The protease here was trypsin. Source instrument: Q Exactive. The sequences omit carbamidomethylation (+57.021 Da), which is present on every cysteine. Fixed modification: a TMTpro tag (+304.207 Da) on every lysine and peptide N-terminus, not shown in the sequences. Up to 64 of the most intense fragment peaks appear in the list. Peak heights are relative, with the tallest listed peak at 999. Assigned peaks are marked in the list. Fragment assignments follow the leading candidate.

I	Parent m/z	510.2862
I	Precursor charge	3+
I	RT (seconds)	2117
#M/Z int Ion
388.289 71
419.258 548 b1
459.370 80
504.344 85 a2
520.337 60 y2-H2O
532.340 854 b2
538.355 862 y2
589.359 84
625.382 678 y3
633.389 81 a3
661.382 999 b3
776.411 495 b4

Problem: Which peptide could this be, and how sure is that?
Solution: {"NLEDQSSK": 0.99}

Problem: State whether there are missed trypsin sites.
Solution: None.

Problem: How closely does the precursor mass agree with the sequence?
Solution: The m/z should be 510.2869 in theory, so the error is -1.4 ppm.